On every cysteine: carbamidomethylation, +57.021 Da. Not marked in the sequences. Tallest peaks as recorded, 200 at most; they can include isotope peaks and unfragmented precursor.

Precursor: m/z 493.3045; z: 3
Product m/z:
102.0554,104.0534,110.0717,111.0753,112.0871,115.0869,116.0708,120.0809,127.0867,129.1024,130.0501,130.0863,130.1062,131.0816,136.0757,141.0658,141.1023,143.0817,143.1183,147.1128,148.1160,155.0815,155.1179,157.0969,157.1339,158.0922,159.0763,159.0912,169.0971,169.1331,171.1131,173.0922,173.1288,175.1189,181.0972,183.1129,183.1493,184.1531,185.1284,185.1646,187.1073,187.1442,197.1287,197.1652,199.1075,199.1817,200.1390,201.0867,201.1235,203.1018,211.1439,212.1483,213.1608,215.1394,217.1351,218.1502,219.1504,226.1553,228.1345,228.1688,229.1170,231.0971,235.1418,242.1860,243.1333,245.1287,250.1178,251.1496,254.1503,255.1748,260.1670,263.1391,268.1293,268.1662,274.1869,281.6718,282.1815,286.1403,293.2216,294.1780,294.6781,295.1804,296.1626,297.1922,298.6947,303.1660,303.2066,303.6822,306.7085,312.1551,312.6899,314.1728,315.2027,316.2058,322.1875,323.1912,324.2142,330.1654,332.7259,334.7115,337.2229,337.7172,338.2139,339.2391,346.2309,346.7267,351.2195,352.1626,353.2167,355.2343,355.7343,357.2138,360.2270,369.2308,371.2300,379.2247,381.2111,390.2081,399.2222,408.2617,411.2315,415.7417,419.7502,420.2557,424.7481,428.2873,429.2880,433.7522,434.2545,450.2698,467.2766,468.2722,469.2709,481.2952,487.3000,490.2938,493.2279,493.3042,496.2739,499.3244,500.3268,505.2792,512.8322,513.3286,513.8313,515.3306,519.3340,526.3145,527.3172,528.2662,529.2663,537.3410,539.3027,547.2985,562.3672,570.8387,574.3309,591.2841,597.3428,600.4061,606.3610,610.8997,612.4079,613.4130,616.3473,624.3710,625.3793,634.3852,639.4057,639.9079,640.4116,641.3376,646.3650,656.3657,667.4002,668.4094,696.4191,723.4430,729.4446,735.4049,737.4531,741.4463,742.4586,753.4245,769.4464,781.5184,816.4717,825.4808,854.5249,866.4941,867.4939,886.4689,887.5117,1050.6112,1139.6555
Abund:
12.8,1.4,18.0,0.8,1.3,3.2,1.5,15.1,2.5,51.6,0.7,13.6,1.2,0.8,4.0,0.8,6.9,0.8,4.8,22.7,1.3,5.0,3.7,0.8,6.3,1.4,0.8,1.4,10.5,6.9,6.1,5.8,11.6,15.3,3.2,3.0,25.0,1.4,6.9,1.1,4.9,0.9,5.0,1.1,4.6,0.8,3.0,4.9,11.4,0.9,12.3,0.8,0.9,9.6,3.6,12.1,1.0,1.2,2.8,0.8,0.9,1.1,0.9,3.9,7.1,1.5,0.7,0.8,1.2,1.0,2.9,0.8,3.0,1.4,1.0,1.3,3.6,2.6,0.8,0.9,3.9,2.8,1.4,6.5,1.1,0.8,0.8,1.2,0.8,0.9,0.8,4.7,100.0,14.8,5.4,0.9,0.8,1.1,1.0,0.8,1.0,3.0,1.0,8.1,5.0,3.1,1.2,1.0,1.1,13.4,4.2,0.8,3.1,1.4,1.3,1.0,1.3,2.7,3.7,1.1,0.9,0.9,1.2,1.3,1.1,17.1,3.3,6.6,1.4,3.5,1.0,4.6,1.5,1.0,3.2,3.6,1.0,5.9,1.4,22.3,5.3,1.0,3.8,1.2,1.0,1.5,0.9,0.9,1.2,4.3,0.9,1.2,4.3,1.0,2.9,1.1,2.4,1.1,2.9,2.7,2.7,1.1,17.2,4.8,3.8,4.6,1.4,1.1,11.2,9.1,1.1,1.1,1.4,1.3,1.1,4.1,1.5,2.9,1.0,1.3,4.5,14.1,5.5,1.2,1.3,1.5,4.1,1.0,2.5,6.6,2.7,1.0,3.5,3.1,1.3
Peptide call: PLKPTSLELALPAK
How sure: 0.99
Modified residues: none; Precursor mass error: +0.1 ppm; Backbone bonds with an ion: 11 of 13; Protein: Alpha-2-macroglobulin (MXAN_2417, Q1D9N6); Taxon: Myxococcus xanthus; Order taken from the database: P1-L2, P4-T5
Fragment ions: y1 147.1128; y2 218.1502; y3 315.2027; y4 428.2873; y5 499.3244; y6 612.4079; y6^2+ 306.7085; y7 741.4463; y7^2+ 371.2300; y11 1139.6555; y12^2+ 634.3852; b2 211.1439; b3 339.2391; b5 537.3410; b6 624.3710; b6^2+ 312.6899; b7 737.4531; b7^2+ 369.2308; b8 866.4941; b8^2+ 433.7522; b9^2+ 490.2938; b10 1050.6112; y1-18 129.1024; y1-17 130.0863; y2-18 200.1390; y2-17 201.1235; y3-18 297.1922; y7-18 723.4430; b5-18 519.3340; b5-18^2+ 260.1670; b6-18 606.3610; b6-18^2+ 303.6822; b7-18^2+ 360.2270; b8-18^2+ 424.7481; a2 183.1493; precursor-18^3+ 487.3000; precursor^3+ 493.3042; int(PA-28) 141.1023; int(LA-28) 157.1339; int(PA) 169.0971; int(PT-28) 171.1131; int(PT-18) 181.0972; int(LA) 185.1284; int(PT) 199.1075; int(LE-28) 215.1394; int(KP) 226.1553; int(LK) 242.1860; int(LE) 243.1333; int(PTS-18) 268.1293; int(ALP) 282.1815; int(PTS) 286.1403; int(ELA-18) 296.1626; int(SLE-18) 312.1551; int(ELA) 314.1728; int(SLE) 330.1654; int(ALPA) 353.2167; int(PTSL) 399.2222; int(PTSLE) 528.2662; imm(E) 102.0554; y1-18 iso1 130.1062; y1 iso1 148.1160; a2 iso1 184.1531; b2 iso1 212.1483; y3 iso1 316.2058; y4 iso1 429.2880; b8^2+ iso1 434.2545; y5 iso1 500.3268; int(PTSLE) iso1 529.2663; y6 iso1 613.4130; b6 iso1 625.3793; b8 iso1 867.4939

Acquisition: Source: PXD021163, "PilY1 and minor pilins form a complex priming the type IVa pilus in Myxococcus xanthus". The sample material stems from Myxococcus xanthus DK 1622. Sample conditions: strain: DK1622 derivative. The enzyme used for digestion was trypsin. Recorded on Q Exactive.